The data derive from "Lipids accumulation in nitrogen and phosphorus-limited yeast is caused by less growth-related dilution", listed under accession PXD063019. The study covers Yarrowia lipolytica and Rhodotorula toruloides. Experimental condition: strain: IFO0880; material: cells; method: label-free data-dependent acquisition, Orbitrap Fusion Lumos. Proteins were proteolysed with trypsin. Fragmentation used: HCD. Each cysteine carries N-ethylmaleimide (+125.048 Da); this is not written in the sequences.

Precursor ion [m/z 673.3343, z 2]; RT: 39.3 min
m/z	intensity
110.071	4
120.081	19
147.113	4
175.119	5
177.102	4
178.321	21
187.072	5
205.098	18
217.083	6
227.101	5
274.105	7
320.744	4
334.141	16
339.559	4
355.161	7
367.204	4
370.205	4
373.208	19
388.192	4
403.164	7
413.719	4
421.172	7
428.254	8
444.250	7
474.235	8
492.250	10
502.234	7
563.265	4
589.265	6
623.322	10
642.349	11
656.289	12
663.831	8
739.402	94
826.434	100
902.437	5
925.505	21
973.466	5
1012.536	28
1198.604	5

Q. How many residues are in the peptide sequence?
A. Length: 13 residues.

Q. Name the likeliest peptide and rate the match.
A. FGESVSPPTAPEK (high)

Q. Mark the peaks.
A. 120.08 (Imm-F), 147.11 (y1), 177.10 (a2), 187.07 (GE internal), 205.10 (b2), 217.08 (ES internal), 274.11 (GES internal), 334.14 (b3), 370.21 (y7++), 373.21 (y3), 403.16 (b4-H2O), 413.72 (y8++), 421.17 (b4), 444.25 (y4), 502.23 (b5-H2O), 589.27 (b6-H2O), 642.35 (y6), 739.40 (y7), 826.43 (y8), 902.44 (b9), 925.51 (y9), 973.47 (b10), 1012.54 (y10), 1198.60 (y12)

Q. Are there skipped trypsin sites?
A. There are none.